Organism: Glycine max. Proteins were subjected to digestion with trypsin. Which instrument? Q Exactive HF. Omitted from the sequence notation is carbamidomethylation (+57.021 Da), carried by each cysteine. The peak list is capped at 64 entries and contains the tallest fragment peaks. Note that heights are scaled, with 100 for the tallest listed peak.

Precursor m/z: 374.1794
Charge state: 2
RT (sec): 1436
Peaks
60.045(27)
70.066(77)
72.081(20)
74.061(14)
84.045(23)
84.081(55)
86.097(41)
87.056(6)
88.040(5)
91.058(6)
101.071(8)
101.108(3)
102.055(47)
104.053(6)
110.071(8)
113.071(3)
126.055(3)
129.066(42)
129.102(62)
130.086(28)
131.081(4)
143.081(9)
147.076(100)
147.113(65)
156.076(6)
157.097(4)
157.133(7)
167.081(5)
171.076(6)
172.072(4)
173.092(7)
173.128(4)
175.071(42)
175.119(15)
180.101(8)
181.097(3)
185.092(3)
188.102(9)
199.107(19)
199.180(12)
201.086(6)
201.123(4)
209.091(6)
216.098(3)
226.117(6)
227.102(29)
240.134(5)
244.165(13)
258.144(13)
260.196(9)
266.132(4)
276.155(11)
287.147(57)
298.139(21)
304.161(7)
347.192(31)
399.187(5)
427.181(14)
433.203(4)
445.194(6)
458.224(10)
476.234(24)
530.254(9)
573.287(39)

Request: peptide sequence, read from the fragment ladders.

Charge 2+ and m/z 374.1794 put the neutral mass of the precursor at 746.344 Da.

From the C-terminus, the y series, with water plus one proton (19.018) as its origin:
y1 147.113: +128.095 = K
y2 276.155: +129.042 = E
y3 347.192: +71.037 = A
y4 476.234: +129.042 = E
y5 573.287: +97.053 = P
From the end of the y ladder to the whole peptide (MH+): 174.06 = a mass that would fit S + S

Result: (174.06 Da)PEAEK, incomplete where a mass is shown.

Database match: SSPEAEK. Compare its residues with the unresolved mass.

174.06: SS, 174.064 by calculation
The peptide's calculated mass is 746.345 Da.

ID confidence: almost certain, 98%
Identified fragments:
| m/z | ion |
|---|---|
| 60.045 | a_1 |
| 70.066 | imm P |
| 84.045 | imm E-H2O |
| 84.081 | imm K-NH3 |
| 101.108 | imm K |
| 102.055 | imm E |
| 129.102 | y_1-H2O |
| 130.086 | y_1-NH3 |
| 147.076 | a_2 |
| 147.113 | y_1 |
| 157.097 | internal-SP-CO |
| 167.081 | internal-SP-H2O |
| 173.092 | internal-EA-CO |
| 175.071 | b_2 |
| 185.092 | internal-SP |
| 199.107 | internal-PE-CO |
| 201.086 | internal-EA |
| 209.091 | internal-PE-H2O |
| 227.102 | internal-PE |
| 258.144 | y_2-H2O |
| 276.155 | y_2 |
| 287.147 | y_5++ |
| 298.139 | internal-PEA |
| 347.192 | y_3 |
| 427.181 | internal-PEAE |
| 458.224 | y_4-H2O |
| 476.234 | y_4 |
| 573.287 | y_5 |